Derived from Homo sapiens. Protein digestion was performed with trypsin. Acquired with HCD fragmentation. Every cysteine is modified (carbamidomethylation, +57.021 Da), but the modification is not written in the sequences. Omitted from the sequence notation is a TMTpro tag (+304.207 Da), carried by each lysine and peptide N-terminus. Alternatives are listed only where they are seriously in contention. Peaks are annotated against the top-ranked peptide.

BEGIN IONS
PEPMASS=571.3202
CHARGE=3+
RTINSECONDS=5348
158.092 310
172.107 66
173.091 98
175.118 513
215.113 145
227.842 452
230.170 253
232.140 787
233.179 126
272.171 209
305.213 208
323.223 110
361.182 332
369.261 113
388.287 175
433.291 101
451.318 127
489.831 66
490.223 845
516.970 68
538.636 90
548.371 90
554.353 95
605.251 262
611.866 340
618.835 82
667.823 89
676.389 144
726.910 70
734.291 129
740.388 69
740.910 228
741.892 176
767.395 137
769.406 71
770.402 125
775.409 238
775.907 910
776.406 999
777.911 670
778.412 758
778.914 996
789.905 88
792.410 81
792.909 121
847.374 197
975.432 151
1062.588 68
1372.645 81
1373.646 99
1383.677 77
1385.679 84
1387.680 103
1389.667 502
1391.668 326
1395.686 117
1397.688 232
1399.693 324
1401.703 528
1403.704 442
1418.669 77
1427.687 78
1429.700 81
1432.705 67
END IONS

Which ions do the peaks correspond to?
175.118 [y1 +R], 232.140 [y2 +G], 361.182 [y3 +E], 490.223 [y4 +E], 605.251 [y5 +D], 734.291 [y6 +E], 847.374 [y7 +L], 975.432 [y8 +Q], 369.261 [b1 2+ +K], 433.291 [b2 2+ +Q], 489.831 [b3 2+ +L], 554.353 [b4 2+ +E], 611.866 [b5 2+ +D], 676.389 [b6 2+ +E], 740.910 [b7 2+ +E], 158.092 [y1-NH3], 215.113 [y2-NH3], 305.213 [tag ion]

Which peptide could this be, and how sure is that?
KQLEDEEGR
Match confidence: 99%

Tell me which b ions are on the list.
b1, b2, b3, b4, b5, b6 and b7.

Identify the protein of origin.
Hyaluronan mediated motility receptor (HMMR, O75330), residues 553 to 561.